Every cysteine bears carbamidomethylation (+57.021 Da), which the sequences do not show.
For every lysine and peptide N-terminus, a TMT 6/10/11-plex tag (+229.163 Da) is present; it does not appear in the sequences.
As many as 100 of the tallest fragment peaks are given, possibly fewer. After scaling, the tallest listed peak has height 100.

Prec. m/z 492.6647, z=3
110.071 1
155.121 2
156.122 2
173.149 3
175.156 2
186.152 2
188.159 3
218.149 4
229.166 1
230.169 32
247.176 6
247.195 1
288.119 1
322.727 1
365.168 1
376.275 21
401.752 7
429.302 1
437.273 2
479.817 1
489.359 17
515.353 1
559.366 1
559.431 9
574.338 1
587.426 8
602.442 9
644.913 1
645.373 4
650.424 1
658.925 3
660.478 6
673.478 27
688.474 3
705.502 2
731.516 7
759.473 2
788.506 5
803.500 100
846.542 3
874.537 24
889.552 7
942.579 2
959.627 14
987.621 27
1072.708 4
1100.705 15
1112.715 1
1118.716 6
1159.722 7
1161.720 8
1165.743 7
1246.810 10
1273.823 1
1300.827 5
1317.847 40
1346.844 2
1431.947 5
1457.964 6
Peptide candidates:
#1 KTDALLK, secure
Chemical formula: C59[13C]12H125N12[15N]3O17
Theoretical neutral mass: 1474.9691 Da
Precursor error: +2.1 ppm
Matched intensity: 67%
Cleavages seen: 6 of 6
Labelled peaks: tag ion 230.169, internal TDA 288.119, y1 376.275, y2 489.359, a1 559.431, b1 587.426, y3 602.442, a2 660.478, y4 673.478, b2 688.474, y5 788.506, b3 803.500, a4 846.542, b4 874.537, y6 889.552, a5 959.627, b5 987.621, a6 1072.708, b6 1100.705

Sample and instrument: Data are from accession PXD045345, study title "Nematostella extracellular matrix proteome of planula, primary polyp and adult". Species sampled: Nematostella vectensis. Sample conditions: material: decellularized mesoglea (extracellular matrix). The digest was prepared with trypsin. The instrument was Q Exactive.